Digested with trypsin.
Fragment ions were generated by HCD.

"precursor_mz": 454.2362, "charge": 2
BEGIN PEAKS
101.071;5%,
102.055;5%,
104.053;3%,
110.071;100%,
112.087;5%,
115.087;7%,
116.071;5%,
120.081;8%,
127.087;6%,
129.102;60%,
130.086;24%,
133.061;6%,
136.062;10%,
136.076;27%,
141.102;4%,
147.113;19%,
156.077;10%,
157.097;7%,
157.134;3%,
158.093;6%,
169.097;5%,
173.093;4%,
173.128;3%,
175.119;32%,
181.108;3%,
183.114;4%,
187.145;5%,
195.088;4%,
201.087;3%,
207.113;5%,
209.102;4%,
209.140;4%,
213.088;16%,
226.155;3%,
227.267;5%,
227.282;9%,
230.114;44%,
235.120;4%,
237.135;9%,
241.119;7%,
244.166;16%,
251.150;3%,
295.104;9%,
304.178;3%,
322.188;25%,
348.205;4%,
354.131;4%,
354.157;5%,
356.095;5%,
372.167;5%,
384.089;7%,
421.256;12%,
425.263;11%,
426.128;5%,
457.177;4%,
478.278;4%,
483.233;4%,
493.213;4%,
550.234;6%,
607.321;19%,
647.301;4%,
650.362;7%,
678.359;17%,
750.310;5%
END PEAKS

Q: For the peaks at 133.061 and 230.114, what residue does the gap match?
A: Difference 97.053, in line with proline (P) (residue mass 97.053).

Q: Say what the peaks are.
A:
110.071 imm(H)
230.114 y2
322.188 b3
607.321 b6
678.359 b7
213.088 y2-17
421.256 b4
650.362 a7
133.061 y1
102.055 imm(E)
478.278 b5
304.178 b3-18
157.134 a2

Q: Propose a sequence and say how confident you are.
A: ALHVGEAPN (prob. 99%)

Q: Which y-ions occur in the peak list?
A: y1 and y2.

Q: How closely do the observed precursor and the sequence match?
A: The computed m/z is 454.2352; the error is therefore +2.1 ppm.

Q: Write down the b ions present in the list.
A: b3, b4, b5, b6 and b7.

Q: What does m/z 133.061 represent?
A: The peak at m/z 133.061 belongs to y1, i.e. the last residue (N), charge 1+.